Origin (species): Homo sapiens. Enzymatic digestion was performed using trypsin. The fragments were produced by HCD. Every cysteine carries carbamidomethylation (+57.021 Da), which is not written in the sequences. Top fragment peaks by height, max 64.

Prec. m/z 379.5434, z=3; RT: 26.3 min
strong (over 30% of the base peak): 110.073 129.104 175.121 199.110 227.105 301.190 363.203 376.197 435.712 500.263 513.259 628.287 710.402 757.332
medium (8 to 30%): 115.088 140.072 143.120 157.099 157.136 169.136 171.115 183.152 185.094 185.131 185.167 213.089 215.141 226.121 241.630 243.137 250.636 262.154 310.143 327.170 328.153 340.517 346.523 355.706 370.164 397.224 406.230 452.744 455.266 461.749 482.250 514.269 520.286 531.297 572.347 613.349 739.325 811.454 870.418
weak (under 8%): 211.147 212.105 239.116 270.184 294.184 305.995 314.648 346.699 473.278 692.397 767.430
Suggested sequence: VPQ[Deamidated]TPLHTSR, probability 85%; or VPQTPLHTSR picked at isotope +1, probability 10%
Deamidation and a 13C precursor both add about 1 Da.
Modified residues: deamidation on Q3 | Elemental formula: C49H81N15O16 | Error: +8.6 ppm | Explained intensity: 53% | Bond coverage: 8 of 9 | Organism: Homo sapiens | Order not fixed by the main ion series: P2-Q3
Fragment assignments, taking the likeliest candidate: 175.121 y_1, 262.154 y_2, 363.203 y_3, 500.263 y_4, 250.636 y_4^2, 613.349 y_5, 710.402 y_6, 355.706 y_6^2, 811.454 y_7, 406.230 y_7^2, 346.523 y_9^3, 482.250 y_4-18, 241.630 y_4-18^2, 692.397 y_6-18, 346.699 y_6-18^2, 397.224 y_7-18^2, 461.749 y_8-18^2, 169.136 a_2, 171.115 int TP-28, 183.152 int PL-28, 199.110 int TP, 211.147 int PL, 227.105 int PQ[Deamidated], 239.116 int HT, 310.143 int PQ[Deamidated]T-18, 328.153 int PQ[Deamidated]T, 110.073 imm H